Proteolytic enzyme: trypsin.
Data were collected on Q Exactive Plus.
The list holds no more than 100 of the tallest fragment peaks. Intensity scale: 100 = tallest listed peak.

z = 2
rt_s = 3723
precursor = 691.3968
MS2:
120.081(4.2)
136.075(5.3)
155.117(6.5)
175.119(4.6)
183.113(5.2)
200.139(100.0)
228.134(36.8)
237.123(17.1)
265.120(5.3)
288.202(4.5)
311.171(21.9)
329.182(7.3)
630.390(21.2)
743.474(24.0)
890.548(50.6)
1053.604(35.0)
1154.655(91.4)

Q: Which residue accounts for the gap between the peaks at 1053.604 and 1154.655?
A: The gap amounts to 101.051; the matching residue is threonine (T) at residue mass 101.048.

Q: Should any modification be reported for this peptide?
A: No modification to report.

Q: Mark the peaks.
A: [(200.139, "a2"), (1154.655, "y9"), (890.548, "y7"), (228.134, "b2"), (1053.604, "y8"), (743.474, "y6"), (311.171, "b3-H2O"), (630.390, "y5"), (237.123, "int TY-CO"), (329.182, "b3"), (265.120, "int TY"), (136.075, "immonium Y"), (175.119, "y1"), (288.202, "y2"), (120.081, "immonium F")]

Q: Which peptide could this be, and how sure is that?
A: NITYFIQTLLR
Match confidence: high

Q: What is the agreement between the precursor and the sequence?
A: The mass error is +1.8 ppm, as the calculated m/z is 691.3955.

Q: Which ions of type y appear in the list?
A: y1, y2, y5, y6, y7, y8 and y9.